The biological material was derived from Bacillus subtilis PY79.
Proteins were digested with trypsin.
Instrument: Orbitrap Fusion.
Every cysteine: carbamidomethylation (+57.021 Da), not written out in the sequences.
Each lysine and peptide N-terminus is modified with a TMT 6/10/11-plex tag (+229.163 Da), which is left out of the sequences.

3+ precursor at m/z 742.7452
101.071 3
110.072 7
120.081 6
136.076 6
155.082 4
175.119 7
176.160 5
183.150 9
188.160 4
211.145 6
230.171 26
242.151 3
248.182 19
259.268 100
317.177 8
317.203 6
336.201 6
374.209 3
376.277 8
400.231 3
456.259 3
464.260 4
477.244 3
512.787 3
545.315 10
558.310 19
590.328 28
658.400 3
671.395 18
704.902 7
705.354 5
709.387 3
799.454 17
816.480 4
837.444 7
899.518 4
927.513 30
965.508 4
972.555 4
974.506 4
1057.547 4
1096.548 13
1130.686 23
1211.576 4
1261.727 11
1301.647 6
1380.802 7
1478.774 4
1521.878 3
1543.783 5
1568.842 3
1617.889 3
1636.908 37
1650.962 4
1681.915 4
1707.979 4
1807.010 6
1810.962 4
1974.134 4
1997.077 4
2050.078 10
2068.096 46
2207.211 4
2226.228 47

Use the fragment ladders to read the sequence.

A precursor at m/z 742.7452 with charge 3+ means a neutral mass of 2225.214 Da.

y series, read from the C-terminus, starting from water plus a proton (19.018):
y1 175.119: +156.101 = R
y(n) 477.244: +302.125 = an unassigned stretch
y(n) 590.328: +113.084 = L/I
y(n) 705.354: +115.026 = D
y(n) 965.508: +260.154 = a gap that may be F + L/I (this step gives no order)
y(n) 1096.548: +131.040 = M
y(n) 1211.576: +115.028 = D
y(n) 1568.842: +357.266 = K(+229.16)
y(n) 1681.915: +113.073 = L/I
y(n) 1810.962: +129.047 = E
Gap between the last y ion and the whole peptide (MH+): 415.26 = a gap that may be W, or S + V, after taking off the terminal +229.16 (this step gives no order)

The b-ion series, read from the N-terminus, with a start of 1.007 (one proton):
b1 317.203: +316.196 = S with the terminal +229.16
b3 545.315: +228.112 = a gap that may be D + L/I, or E + V, or M + P (this step gives no order)
b4 658.400: +113.085 = L/I
b6 1130.686: +472.286 = a gap that may be D + K(+229.16) (this step gives no order)
b7 1261.727: +131.041 = M
b9 1521.878: +260.151 = a gap that may be F + L/I (this step gives no order)
b10 1636.908: +115.030 = D
b12 1807.010: +170.102 = a gap that may be A + V, or G + L/I (this step gives no order)

b 317.203 plus y 1810.962 differs from the neutral mass plus two protons by 99.06 = V
b 1807.010 plus y 477.244 differs from the neutral mass plus two protons by 57.03 = G
b 1807.010 plus y 175.119 differs from the neutral mass plus two protons by 245.10 = a gap that may be M + N (this step gives no order)

Sequence with mass gaps: SVELKDM[gap 260.151]DLG[gap 245.10]R. I and L are not distinguished.

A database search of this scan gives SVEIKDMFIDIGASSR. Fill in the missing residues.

260.151: FI, 260.152 by calculation
245.10: ASS, 245.101 by calculation
Peptide mass: 2225.213 Da (calculated).

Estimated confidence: almost certain, 99%
What each peak is:
  175.119 y1
  477.244 y5
  590.328 y6
  705.354 y7
  965.508 y9
  1096.548 y10
  1211.576 y11
  1568.842 y12
  1681.915 y13
  1810.962 y14
  317.203 b1
  545.315 b3
  658.400 b4
  1130.686 b6
  1261.727 b7
  704.902 b8^2
  1521.878 b9
  1636.908 b10
  1807.010 b12
  2226.228 p
  242.151 int. IGA
  120.081 imm F
  230.171 cleaved tag